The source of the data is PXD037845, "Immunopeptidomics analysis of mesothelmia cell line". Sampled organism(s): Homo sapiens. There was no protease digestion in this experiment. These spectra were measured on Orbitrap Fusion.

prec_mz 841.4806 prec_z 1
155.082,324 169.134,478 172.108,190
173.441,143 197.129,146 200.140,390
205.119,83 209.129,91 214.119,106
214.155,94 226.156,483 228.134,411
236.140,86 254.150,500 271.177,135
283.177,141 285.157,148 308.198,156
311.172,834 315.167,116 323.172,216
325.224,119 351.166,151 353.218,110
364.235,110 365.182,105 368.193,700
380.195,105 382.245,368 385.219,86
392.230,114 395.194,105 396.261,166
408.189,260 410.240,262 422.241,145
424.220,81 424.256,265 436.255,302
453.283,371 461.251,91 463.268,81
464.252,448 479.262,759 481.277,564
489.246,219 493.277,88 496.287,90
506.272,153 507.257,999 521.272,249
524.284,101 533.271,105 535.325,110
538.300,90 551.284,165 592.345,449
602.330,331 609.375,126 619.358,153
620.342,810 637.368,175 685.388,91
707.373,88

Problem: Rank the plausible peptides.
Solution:
1) GVGPVNISV: 99%

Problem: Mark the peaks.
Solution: 205.119 = y2, 214.119 = b3, 254.150 = int VGP, 283.177 = a4, 311.172 = b4, 315.167 = int NIS, 353.218 = int VGPV, 368.193 = int GPVN, 382.245 = a5, 392.230 = b5-H2O, 410.240 = b5, 424.256 = int PVNI, 496.287 = a6, 506.272 = b6-H2O, 507.257 = b6-NH3, 524.284 = b6, 609.375 = a7, 619.358 = b7-H2O, 620.342 = b7-NH3, 637.368 = b7, 685.388 = y7, 707.373 = b8-NH3